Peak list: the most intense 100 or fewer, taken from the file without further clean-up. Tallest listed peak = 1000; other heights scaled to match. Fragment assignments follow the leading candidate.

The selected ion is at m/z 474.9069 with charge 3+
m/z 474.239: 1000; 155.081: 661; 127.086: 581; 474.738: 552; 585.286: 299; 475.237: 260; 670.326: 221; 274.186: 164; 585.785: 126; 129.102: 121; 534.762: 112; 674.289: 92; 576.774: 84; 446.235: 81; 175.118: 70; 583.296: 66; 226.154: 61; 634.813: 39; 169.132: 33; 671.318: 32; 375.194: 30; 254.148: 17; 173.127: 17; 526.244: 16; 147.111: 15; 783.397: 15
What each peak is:
147.111	y1
375.194	y3
446.235	y4
583.296	y5
670.326	y6
783.397	y7
534.762	y10 2+
585.286	y11 2+
634.813	y12 2+
155.081	b2
254.148	b3
129.102	y1-H2O
526.244	y10-NH3 2+
576.774	y11-NH3 2+
127.086	a2
226.154	a3
585.785	y11 2+ iso1
Rank 1: GPVTGNNISHANNK (firm)
Mods: none
Formula: C58H95N21O21
Matched intensity: 53%
Bond coverage: 9 of 13
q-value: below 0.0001
Taxon: Pseudomonas putida
Measured neutral mass: 1421.699 Da

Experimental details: Sample species: Pseudomonas putida KT2440. Conditions of this sample: strain: PaW85 (KT2440 isogenic); material: whole cells; genotype: rluA deletion; medium: M9 glucose + casamino acids; time: mid-log phase. Digestion was done with trypsin. For these measurements the instrument was LTQ Orbitrap XL.